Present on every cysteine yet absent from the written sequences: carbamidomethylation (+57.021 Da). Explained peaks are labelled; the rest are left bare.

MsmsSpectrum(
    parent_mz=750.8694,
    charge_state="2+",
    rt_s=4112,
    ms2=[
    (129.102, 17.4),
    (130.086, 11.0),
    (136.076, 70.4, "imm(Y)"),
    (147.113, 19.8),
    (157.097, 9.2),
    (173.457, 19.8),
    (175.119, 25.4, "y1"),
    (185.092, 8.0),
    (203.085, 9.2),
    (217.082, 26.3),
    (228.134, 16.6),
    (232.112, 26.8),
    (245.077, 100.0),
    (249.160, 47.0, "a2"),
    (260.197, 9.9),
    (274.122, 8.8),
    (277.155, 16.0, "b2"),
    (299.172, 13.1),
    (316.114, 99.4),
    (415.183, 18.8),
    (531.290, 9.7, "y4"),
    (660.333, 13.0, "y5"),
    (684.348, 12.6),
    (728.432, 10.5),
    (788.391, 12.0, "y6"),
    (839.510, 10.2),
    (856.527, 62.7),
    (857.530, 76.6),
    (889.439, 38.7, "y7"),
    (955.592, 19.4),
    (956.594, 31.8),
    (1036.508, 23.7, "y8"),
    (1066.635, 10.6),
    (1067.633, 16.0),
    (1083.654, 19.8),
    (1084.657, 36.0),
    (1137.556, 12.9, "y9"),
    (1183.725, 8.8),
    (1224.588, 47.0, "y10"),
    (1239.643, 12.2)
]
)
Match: LYSTFTQEQIDR
P(correct): 99%
Modifications: none; Theoretical neutral mass: 1499.7256 Da; Bonds covered: 8 of 11; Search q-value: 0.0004; Protein match: Acetaldehyde dehydrogenase (Acetylating) (HMPREF0397_1819, D5RF33); Residues: 24-35

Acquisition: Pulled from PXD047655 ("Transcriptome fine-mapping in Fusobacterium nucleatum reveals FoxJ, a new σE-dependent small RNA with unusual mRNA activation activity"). Material from Fusobacterium nucleatum subsp. nucleatum ATCC 23726 was analysed. Digested with trypsin. How were the spectra acquired? On Orbitrap Fusion, using HCD.